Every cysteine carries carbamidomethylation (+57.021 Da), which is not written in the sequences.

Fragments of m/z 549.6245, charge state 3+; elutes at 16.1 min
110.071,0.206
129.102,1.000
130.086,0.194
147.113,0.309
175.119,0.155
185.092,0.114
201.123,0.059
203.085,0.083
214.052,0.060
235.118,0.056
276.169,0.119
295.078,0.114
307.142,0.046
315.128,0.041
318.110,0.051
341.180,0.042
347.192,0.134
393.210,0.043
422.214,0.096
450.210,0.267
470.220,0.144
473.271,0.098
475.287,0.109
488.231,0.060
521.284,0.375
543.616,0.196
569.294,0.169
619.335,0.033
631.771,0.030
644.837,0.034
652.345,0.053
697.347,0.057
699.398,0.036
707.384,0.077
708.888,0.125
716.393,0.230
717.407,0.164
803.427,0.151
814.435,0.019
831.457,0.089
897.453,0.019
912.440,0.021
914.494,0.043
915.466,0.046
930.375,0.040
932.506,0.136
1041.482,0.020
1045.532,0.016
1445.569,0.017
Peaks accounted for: y1-H2O at 129.102, y1-NH3 at 130.086, y1 at 147.113, b3-H2O at 341.180, y3 at 347.192, b4-H2O at 470.220, y4 at 475.287, b4 at 488.231, p-H2O³⁺ at 543.616, b5-H2O at 569.294, y11²⁺ at 644.837, b6-H2O at 697.347, y6-H2O at 699.398, y12²⁺ at 708.888, y6 at 717.407, y7-NH3 at 814.435, y7 at 831.457, b8-H2O at 912.440, y8-H2O at 914.494, y8 at 932.506, b9-H2O at 1041.482
Best match: ETKEVQTNELKAEK
Match confidence: near certain
Formula: C69H119N19O27
Mass error: -0.4 ppm
Matched intensity: 54%
Bonds covered: 9 of 13
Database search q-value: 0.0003
Taxon: Homo sapiens
Precursor neutral mass: 1645.852 Da

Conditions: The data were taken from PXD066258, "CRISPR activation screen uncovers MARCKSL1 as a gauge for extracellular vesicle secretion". Organism(s): Homo sapiens. The study asks how cells balance plasma membrane budding and late endosome fusion in extracellular vesicle release, following up a CRISPRa screen that identified MARCKSL1 as a regulator of CD63 surface display. These runs are gel bands from TurboID proximity biotinylation pull-downs used to find MARCKSL1 interaction partners in human cells. Digestion was done with trypsin. The fragments were produced by HCD.